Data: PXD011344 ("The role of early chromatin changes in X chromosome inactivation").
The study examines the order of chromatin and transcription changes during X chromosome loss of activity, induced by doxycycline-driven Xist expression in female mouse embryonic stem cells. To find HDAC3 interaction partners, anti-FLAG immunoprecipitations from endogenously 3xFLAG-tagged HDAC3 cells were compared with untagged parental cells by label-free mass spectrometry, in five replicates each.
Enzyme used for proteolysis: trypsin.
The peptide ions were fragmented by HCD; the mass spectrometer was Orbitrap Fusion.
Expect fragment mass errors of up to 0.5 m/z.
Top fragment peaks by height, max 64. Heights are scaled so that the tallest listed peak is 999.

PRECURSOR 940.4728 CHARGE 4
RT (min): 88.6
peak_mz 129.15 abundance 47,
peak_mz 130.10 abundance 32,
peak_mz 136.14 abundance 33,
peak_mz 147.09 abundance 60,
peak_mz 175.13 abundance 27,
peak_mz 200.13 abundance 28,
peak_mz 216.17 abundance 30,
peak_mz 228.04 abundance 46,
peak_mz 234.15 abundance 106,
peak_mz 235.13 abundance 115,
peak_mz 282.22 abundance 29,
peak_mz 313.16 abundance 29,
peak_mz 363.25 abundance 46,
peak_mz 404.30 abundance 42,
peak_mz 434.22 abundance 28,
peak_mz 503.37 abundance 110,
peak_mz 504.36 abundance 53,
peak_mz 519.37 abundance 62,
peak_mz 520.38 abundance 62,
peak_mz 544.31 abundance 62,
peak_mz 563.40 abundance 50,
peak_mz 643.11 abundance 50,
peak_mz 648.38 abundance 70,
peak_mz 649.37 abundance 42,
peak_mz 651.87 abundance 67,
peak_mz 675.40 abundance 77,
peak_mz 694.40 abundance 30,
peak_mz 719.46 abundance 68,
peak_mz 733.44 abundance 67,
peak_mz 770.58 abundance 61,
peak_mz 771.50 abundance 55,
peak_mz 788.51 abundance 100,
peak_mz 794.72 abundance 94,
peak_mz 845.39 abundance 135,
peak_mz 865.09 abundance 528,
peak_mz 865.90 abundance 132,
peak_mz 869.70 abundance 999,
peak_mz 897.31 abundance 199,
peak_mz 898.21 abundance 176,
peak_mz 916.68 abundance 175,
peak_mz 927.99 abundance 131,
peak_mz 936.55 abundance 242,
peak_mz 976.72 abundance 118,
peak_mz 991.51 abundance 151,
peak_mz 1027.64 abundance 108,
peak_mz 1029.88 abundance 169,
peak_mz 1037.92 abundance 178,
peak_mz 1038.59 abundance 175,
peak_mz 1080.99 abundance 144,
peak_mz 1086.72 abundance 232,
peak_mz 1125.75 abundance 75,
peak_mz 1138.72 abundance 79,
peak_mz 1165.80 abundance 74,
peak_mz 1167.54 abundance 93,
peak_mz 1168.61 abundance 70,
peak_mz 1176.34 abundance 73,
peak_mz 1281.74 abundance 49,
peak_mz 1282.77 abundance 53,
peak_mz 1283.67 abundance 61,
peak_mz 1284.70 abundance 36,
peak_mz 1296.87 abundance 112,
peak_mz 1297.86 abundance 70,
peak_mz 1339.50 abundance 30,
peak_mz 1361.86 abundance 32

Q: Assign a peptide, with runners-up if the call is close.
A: GLDPHQALFGMPGEHLNLFGGASEGTSHLLGDVGLSK (99%)

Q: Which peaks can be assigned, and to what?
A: 865.09 (y26³⁺) | 1086.72 (y22²⁺) | 1037.92 (b19²⁺ or y31³⁺) | 1038.59 (y10) | 916.68 (y19²⁺) | 991.51 (b29³⁺) | 845.39 (b25³⁺) | 976.72 (y29³⁺) | 1296.87 (y26²⁺) | 503.37 (y5) | 234.15 (y2) | 788.51 (y8) | 794.72 (b15²⁺) | 1167.54 (b11) | 675.40 (y7) | 1125.75 (y11) | 648.38 (b6) | 1168.61 (b11 M+1) | 719.46 (b7) | 1283.67 (y13) | 147.09 (y1) | 563.40 (y11²⁺) | 129.15 (y1-H2O) | 404.30 (y4) | 1284.70 (y13 M+1) | 216.17 (y2-H2O)

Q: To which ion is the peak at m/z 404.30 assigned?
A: m/z 404.30: y4, the last 4 residues (GLSK), charge 1+.

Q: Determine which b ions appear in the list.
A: b6, b7, b11, b15, b25 and b29.

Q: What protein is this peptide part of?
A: G patch domain-containing protein 1 (Gpatch1, Q9DBM1), residues 240 to 276.

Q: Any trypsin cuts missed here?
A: Count: 0.